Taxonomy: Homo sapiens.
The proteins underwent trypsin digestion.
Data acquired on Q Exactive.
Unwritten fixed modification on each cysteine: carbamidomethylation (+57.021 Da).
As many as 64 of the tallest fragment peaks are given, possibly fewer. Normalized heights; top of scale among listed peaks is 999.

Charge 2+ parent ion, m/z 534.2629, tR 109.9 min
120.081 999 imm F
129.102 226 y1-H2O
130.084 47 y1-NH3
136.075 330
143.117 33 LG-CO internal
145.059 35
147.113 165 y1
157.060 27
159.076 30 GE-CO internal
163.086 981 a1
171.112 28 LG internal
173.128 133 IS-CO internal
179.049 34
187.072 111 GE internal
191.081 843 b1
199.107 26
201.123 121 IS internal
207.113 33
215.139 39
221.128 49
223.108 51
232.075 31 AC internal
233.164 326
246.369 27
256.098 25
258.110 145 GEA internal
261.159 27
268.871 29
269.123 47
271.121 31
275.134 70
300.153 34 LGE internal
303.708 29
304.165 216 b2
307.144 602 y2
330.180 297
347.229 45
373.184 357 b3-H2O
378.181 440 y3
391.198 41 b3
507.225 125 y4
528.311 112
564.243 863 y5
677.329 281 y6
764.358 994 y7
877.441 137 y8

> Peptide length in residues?
9 residues in total.

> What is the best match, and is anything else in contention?
[+43.0058]-FISLGEACK
Estimated confidence: fairly confident, 90%